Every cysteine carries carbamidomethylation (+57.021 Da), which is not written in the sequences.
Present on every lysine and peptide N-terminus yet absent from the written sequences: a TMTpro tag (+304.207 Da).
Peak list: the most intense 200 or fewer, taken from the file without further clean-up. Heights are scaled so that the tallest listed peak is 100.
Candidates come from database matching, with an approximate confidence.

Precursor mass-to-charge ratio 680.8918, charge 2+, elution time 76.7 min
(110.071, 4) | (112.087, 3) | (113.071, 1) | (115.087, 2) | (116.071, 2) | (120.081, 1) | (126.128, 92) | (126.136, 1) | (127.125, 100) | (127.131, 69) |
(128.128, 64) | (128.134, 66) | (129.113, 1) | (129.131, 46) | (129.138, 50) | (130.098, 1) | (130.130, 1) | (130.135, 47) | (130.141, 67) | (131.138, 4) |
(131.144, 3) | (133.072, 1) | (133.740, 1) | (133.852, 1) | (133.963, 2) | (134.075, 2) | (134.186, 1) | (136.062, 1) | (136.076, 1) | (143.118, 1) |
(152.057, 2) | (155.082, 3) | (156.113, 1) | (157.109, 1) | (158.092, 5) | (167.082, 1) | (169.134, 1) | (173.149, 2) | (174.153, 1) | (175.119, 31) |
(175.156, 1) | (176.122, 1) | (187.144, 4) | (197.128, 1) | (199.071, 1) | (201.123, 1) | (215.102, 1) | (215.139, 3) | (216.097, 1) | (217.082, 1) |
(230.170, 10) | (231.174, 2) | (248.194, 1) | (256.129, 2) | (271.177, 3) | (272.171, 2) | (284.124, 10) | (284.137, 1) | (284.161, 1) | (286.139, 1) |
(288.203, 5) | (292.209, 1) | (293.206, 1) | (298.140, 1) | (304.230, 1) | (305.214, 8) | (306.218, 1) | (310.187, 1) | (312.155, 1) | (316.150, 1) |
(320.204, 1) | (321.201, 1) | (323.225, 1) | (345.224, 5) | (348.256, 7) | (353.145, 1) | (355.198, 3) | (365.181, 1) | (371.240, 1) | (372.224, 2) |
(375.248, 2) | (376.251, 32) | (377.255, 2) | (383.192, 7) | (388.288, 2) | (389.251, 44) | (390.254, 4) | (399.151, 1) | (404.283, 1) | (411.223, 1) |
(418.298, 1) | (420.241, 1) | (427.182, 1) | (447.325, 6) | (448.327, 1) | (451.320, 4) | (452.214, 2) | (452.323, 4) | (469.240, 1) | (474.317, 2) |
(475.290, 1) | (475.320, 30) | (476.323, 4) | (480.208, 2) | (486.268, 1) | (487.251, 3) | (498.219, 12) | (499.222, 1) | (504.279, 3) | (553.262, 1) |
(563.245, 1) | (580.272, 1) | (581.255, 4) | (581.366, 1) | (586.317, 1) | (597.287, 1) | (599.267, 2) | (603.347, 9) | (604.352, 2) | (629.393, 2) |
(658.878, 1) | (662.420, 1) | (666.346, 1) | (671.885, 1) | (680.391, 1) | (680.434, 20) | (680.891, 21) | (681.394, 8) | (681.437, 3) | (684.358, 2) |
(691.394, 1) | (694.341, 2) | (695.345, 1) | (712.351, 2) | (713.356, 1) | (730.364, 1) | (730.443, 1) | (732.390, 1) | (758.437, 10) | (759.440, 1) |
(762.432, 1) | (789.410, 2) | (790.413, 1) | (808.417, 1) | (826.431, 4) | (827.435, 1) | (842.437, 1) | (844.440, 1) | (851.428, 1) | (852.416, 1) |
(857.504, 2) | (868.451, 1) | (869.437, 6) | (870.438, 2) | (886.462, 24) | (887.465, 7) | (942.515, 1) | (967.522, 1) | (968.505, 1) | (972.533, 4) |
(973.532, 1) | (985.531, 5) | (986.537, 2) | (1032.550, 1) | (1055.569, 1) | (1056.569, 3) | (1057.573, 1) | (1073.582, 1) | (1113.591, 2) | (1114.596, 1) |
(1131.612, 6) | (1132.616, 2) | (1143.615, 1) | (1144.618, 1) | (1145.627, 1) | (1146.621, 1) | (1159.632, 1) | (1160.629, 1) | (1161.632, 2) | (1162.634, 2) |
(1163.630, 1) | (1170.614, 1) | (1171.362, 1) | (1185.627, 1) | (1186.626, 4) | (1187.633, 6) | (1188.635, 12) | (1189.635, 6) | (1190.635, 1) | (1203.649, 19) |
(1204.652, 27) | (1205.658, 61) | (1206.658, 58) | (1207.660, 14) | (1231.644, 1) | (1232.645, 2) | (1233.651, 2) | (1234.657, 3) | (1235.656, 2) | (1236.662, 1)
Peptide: AVPGEVDTLR (confidence 99%)
Molecular formula: C53[13C]7H102N14[15N]2O19 | Calculated monoisotopic mass: 1359.7683 Da | Precursor mass error: +0.6 ppm | Share of listed intensity explained: 71% | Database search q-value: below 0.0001 | Protein match: Alpha-protein kinase 3 (ALPK3, Q96L96) | Taxon: Homo sapiens | Stretches of unproven order: none
Labelled peaks: 112.087 imm. R-NH3, 126.128 reporter, 126.136 reporter, 127.125 reporter, 127.131 reporter, 128.128 reporter, 128.134 reporter, 129.113 imm. R, 129.131 reporter, 129.138 reporter, 130.130 reporter, 130.135 reporter, 130.141 reporter, 131.138 reporter, 131.144 reporter, 155.082 internal PG, 157.109 y1-H2O, 158.092 y1-NH3, 169.134 internal VP-CO, 175.119 y1, 176.122 y1 isotope, 187.144 internal TL-CO, 197.128 internal VP, 199.071 internal DT-H2O, 215.102 internal VD, 215.139 internal TL, 217.082 internal DT, 271.177 y2-NH3, 284.124 internal PGE, 286.139 internal GEV, 288.203 y2, 298.140 internal VDT-H2O, 305.214 cleaved tag, 306.218 cleaved tag isotope, 316.150 internal VDT, 348.256 a1, 371.240 y3-H2O, 372.224 y3-NH3, 376.251 b1, 377.255 b1 isotope, 383.192 internal VPGE, 389.251 y3, 390.254 y3 isotope, 447.325 a2, 448.327 a2 isotope, 475.320 b2, 476.323 b2 isotope, 486.268 y4-H2O, 487.251 y4-NH3, 498.219 internal PGEVD, 499.222 internal PGEVD isotope, 504.279 y4, 586.317 y5-NH3, 599.267 internal PGEVDT, 603.347 y5, 604.352 y5 isotope, 629.393 b4, 671.885 precursor-H2O^2, 680.891 precursor^2, 681.394 precursor^2 isotope, 730.443 a5, 732.390 y6, 758.437 b5, 759.440 b5 isotope, 789.410 y7, 790.413 y7 isotope, 857.504 b6, 868.451 y8-H2O, 869.437 y8-NH3, 870.438 y8-NH3 isotope, 886.462 y8, 887.465 y8 isotope, 967.522 y9-H2O, 968.505 y9-NH3, 972.533 b7, 973.532 b7 isotope, 985.531 y9, 986.537 y9 isotope, 1055.569 b8-H2O, 1073.582 b8

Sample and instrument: The sample was prepared from Homo sapiens. The protease here was trypsin. Instrument = Orbitrap Exploris 480; fragmentation = HCD.